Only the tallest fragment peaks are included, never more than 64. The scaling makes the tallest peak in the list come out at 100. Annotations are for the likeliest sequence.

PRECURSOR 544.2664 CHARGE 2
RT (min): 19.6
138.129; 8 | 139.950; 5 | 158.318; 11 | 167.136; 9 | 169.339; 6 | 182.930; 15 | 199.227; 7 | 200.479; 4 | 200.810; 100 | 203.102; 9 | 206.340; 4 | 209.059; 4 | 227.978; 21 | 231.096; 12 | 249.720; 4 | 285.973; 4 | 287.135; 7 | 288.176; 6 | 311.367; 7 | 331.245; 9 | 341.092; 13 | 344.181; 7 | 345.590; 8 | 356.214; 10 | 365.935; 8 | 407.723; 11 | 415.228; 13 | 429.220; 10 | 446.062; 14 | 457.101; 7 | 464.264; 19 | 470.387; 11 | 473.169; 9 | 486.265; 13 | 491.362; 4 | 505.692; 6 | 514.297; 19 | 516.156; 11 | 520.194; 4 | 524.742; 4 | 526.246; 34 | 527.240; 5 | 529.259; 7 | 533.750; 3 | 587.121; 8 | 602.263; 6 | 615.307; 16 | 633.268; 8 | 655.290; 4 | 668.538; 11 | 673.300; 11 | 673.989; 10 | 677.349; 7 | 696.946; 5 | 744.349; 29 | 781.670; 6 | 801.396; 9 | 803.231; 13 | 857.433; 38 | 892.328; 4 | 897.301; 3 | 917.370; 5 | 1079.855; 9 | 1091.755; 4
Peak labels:
287.135,y_3 +PNG
415.228,y_4 +K
486.265,y_5 +A
615.307,y_6 +E
744.349,y_7 +E
857.433,y_8 +I
429.220,y_8^2
231.096,b_2 +TE
344.181,b_3 +I
602.263,b_5 +EE
673.300,b_6 +A
801.396,b_7 +K
655.290,b_6-H2O
203.102,a_2
Suggested sequence: TEIEEAKPNG (firm)
Modified residues: none
Elemental formula: C45H74N12O19
Mass error: -1.0 ppm
Matched intensity: 26%
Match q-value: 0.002
From protein: 27 kDa glycoprotein (Q8T113)
Position in protein: 65-74
Neutral mass: 1086.518 Da
Cleavage: one end was not made by the enzyme
Residues whose order the peaks leave open: T1-E2, P8-G10

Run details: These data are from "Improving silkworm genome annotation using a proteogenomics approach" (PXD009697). Source organism: Bombyx mori. Proteolytic enzyme: trypsin. Mass spectrometer: LTQ Orbitrap.